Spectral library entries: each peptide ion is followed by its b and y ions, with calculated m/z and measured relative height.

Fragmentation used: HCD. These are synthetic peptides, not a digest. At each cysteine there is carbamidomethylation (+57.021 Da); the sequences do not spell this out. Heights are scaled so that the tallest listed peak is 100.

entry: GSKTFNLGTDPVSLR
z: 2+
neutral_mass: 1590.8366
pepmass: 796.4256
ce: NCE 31
        #   Ion m/z Intensity Annotation
        1   145.061       0.3       b2+
        2   175.119       7.7       y1+
        3   273.156       8.8       b3+
        4   288.203       2.7       y2+
        5   374.203      15.8       b4+
        6   375.235       6.3       y3+
        7   474.303       0.5       y4+
        8   521.272       9.3       b5+
        9   571.356     100.0       y5+
       10   635.315       5.6       b6+
       11   660.351       0.4     y12++
       12   686.383       8.1       y6+
       13   724.399      12.2     y13++
       14   748.399      13.5       b7+
       15   767.915       2.0     y14++
       16   787.431      29.8       y7+
       17   805.420       1.8       b8+
       18   844.452      71.8       y8+
       19   906.468       1.4       b9+
       20   957.536      24.5       y9+
       21  1021.495      15.3      b10+
       22  1071.579      29.6      y10+
       23  1217.616       1.8      b12+
       24  1218.648      25.6      y11+
       25  1319.695      22.1      y12+

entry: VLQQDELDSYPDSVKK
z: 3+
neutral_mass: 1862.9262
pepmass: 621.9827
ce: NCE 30
        #   Ion m/z Intensity Annotation
        1   147.113      28.8       y1+
        2   213.160      25.2       b2+
        3   275.208      16.3       y2+
        4   337.198      35.1      y6++
        5   341.218       9.5       b3+
        6   418.729       8.9      y7++
        7   461.308      12.5       y4+
        8   640.822       9.5     y11++
        9   673.388     100.0       y6+
       10   698.336      19.1     y12++
       11   713.346      17.3       b6+
       12   762.365      19.5     y13++
       13   826.394      24.7     y14++
       14   836.451      14.6       y7+
       15   882.936      11.2     y15++
       16   923.483      17.7       y8+
       17  1028.490      10.2       b9+
       18  1038.510      26.5       y9+

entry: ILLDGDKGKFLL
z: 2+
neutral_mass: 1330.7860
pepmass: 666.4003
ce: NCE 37
        #   Ion m/z Intensity Annotation
        1   132.102      16.5       y1+
        2   227.175     100.0       b2+
        3   245.186      22.4       y2+
        4   340.259       4.0       b3+
        5   439.261       7.3      y8++
        6   496.774       9.1      y9++
        7   520.349       7.5       y4+
        8   544.311       5.7     b10++
        9   553.316      14.0     y10++
       10   577.371      10.4       y5+
       11   609.858      11.1     y11++
       12   705.466      17.7       y6+
       13   820.493       3.9       y7+
       14   877.514      19.4       y8+
       15   940.546       8.0       b9+
       16   992.541      31.3       y9+
       17  1087.615      20.8      b10+
       18  1105.625      31.5      y10+
       19  1218.709       6.1      y11+

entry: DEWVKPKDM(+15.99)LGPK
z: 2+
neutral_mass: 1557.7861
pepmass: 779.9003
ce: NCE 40
        #   Ion m/z Intensity Annotation
        1   147.113      37.3       y1+
        2   244.166      69.4       y2+
        3   245.077      97.9       b2+
        4   301.187      92.2       y3+
        5   414.271      36.5       y4+
        6   431.156     100.0       b3+
        7   451.244       8.5      y8++
        8   515.292       4.4      y9++
        9   530.225      13.7       b4+
       10   561.307      14.2       y5+
       11   658.320      14.5       b5+
       12   658.321      14.5     b11++
       13   676.333       8.0       y6+
       14   804.428       5.8       y7+
       15   883.467       9.4       b7+
       16   901.481      66.4       y8+
       17  1029.576      10.1       y9+

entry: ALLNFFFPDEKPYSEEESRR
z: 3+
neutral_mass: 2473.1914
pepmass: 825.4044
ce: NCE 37
        #   Ion m/z Intensity Annotation
        1   175.119      40.1       y1+
        2   185.128      53.2       b2+
        3   298.213       7.0       b3+
        4   418.252      12.6       y3+
        5   547.295       6.9       y4+
        6   576.768      28.8      y9++
        7   640.815      32.5     y10++
        8   676.337       7.4       y5+
        9   705.336      83.2     y11++
       10   762.850      12.1     y12++
       11   811.376     100.0     y13++
       12   884.910      57.5     y14++
       13   958.445      52.9     y15++
       14  1031.979      33.2     y16++
       15  1089.000      19.8     y17++
       16  1152.528      23.4       y9+

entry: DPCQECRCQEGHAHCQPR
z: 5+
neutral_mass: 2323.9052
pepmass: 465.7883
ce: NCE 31
        #   Ion m/z Intensity Annotation
        1   175.119      41.7       y1+
        2   213.087      19.6       b2+
        3   272.172     100.0       y2+
        4   280.634      32.1      y4++
        5   302.477       6.8     y7+++
        6   321.484      27.9     y8+++
        7   349.164      42.6      y5++
        8   373.118      18.0       b3+
        9   384.682      39.1      y6++
       10   400.230      29.6       y3+
       11   453.212      37.7      y7++
       12   481.722      62.8      y8++
       13   512.562      16.3    y12+++
       14   546.244      35.4      y9++
       15   560.261      89.9       y4+
       16   565.905      46.6    y13+++
       17   608.919      61.2    y14+++
       18   651.606      23.4    y15+++
       19   690.288      17.3     y11++
       20   697.320      59.4       y5+
       21   704.949       7.5    y16+++
       22   768.357      35.8       y6+

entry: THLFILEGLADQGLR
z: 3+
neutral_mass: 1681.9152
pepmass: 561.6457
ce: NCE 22
        #   Ion m/z Intensity Annotation
        1   175.119       6.3       y1+
        2   237.145       1.3      y4++
        3   239.114       2.4       b2+
        4   288.203       3.1       y2+
        5   294.659       3.8      y5++
        6   306.679       0.4      b5++
        7   330.177      15.1      y6++
        8   345.224      16.6       y3+
        9   352.198       2.4       b3+
       10   363.221       5.5      b6++
       11   386.719       9.8      y7++
       12   415.230      11.4      y8++
       13   427.742      11.5      b7++
       14   456.253      27.1      b8++
       15   473.283      19.0       y4+
       16   479.751       8.0      y9++
       17   512.795      19.8      b9++
       18   536.293       2.4     y10++
       19   548.313       7.8     b10++
       20   588.310      67.9       y5+
       21   605.827       2.4     b11++
       22   612.350      30.2       b5+
       23   659.347     100.0       y6+
       24   669.856       1.5     b12++
       25   698.367       2.7     b13++
       26   725.434      23.8       b6+
       27   754.909       0.9     b14++
       28   772.431       8.9       y7+
       29   829.453      30.1       y8+
       30   854.477      16.2       b7+
       31   911.499      69.4       b8+
       32   958.495       8.9       y9+
       33  1024.583      11.2       b9+
       34  1095.620       1.7      b10+
       35  1210.647       0.5      b11+

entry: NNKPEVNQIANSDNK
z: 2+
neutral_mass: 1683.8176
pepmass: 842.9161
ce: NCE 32
        #   Ion m/z Intensity Annotation
        1   147.113       3.8       y1+
        2   229.093      21.9       b2+
        3   261.156      17.1       y2+
        4   357.188       7.2       b3+
        5   376.183       3.9       y3+
        6   454.241       1.4       b4+
        7   463.215       6.9       y4+
        8   577.258      12.2       y5+
        9   583.283       2.2       b5+
       10   648.295      26.0       y6+
       11   664.826       7.1     y12++
       12   682.352       5.3       b6+
       13   728.873      17.8     y13++
       14   761.379       8.5       y7+
       15   785.895       2.6     y14++
       16   796.395       2.0       b7+
       17   889.437       6.4       y8+
       18   924.453       2.9       b8+
       19  1003.480      15.2       y9+
       20  1037.537       5.5       b9+
       21  1102.549       8.2      y10+
       22  1108.575       1.9      b10+
       23  1222.617       1.8      b11+
       24  1231.591       5.7      y11+
       25  1328.644     100.0      y12+
       26  1424.676       3.9      b13+